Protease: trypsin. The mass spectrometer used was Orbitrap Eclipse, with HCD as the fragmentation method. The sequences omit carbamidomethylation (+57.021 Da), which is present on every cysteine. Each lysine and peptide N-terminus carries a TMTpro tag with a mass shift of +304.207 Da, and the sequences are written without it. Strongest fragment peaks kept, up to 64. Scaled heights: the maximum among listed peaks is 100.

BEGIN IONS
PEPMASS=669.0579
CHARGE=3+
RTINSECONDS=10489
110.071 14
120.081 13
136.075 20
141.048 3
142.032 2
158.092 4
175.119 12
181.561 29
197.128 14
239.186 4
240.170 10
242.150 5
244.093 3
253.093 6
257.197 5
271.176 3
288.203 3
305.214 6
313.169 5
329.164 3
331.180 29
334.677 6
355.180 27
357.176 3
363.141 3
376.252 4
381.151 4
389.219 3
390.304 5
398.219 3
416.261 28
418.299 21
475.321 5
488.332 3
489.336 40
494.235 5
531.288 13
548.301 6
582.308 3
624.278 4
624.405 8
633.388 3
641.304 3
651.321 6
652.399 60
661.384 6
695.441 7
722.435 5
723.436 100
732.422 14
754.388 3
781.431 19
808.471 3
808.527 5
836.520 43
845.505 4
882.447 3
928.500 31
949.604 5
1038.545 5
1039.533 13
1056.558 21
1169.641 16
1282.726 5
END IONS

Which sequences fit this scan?
LAYAIIQFLHDQLR
Confidence: 0.99

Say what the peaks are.
110.071 immonium H; 120.081 immonium F; 136.075 immonium Y; 158.092 y_1-NH3; 175.119 y_1; 242.150 internal IQ; 244.093 internal DQ; 253.093 internal HD; 271.176 y_2-NH3; 288.203 y_2; 305.214 whole tag; 334.677 y_5++; 357.176 internal DQL; 381.151 internal HDQ; 389.219 internal IQF; 390.304 a_1; 398.219 internal FLH; 416.261 y_3; 418.299 b_1; 489.336 b_2; 494.235 internal LHDQ; 531.288 y_4; 624.405 a_3; 651.321 y_5-NH3; 652.399 b_3; 695.441 a_4; 723.436 b_4; 781.431 y_6; 808.527 a_5; 836.520 b_5; 928.500 y_7; 949.604 b_6; 1038.545 y_8-H2O; 1039.533 y_8-NH3; 1056.558 y_8; 1169.641 y_9; 1282.726 y_10

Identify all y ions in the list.
y1, y2, y3, y4, y5, y6, y7, y8, y9 and y10.

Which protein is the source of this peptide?
Small glutamine-rich tetratricopeptide repeat-containing protein alpha (SGTA, O43765), residues 7 to 20.